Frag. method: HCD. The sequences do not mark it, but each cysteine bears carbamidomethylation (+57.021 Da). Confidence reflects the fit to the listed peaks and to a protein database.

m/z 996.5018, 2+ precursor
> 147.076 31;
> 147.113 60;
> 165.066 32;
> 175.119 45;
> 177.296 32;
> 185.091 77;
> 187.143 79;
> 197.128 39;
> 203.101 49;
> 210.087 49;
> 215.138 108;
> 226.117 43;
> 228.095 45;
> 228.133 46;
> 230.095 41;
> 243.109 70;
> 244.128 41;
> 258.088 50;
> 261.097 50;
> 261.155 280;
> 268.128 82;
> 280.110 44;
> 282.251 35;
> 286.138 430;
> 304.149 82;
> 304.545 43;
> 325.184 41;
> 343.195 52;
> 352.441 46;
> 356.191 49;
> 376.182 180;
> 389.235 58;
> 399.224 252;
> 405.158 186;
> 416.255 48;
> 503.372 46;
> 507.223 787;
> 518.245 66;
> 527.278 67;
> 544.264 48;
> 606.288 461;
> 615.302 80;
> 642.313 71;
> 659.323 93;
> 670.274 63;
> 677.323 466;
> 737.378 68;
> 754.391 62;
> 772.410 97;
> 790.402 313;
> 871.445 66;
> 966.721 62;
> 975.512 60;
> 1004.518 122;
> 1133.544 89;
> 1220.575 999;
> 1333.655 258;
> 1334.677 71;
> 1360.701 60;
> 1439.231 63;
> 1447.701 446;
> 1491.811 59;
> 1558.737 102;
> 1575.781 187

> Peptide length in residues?
Residues: 18.

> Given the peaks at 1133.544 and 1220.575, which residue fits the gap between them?
Subtraction gives 87.031, which matches the residue mass of serine (S) (87.032).

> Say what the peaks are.
147.113 (y1 +K), 261.155 (y2 +N), 376.182 (y3 +D), 507.223 (y4 +M), 606.288 (y5 +V), 677.323 (y6 +A), 790.402 (y7 +L), 1004.518 (y9 +DV), 1133.544 (y10 +E), 1220.575 (y11 +S), 1333.655 (y12 +I), 1447.701 (y13 +N), 1575.781 (y14 +Q), 203.101 (b2 +TT), 304.149 (b3 +T), 659.323 (b6 +LQN), 772.410 (b7 +I), 244.128 (y2-NH3), 1558.737 (y14-NH3), 185.091 (b2-H2O), 286.138 (b3-H2O), 399.224 (b4-H2O), 527.278 (b5-H2O), 642.313 (b6-NH3), 754.391 (b7-H2O), 187.143 (internal-TL-CO), 197.128 (internal-TL-H2O), 215.138 (internal-TL), 228.133 (internal-NI), 243.109 (internal-QN), 325.184 (internal-TLQ-H2O), 343.195 (internal-TLQ), 356.191 (internal-LQN)

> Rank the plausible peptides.
  TTTLQNISEDVLAVMDNK	0.99

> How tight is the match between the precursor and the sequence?
Using the theoretical m/z of 996.5013, one obtains an error of +0.5 ppm.

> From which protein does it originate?
Cytoskeleton-associated protein 5 (CKAP5, Q14008), residues 391 to 408.

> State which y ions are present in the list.
y1, y2, y3, y4, y5, y6, y7, y9, y10, y11, y12, y13 and y14.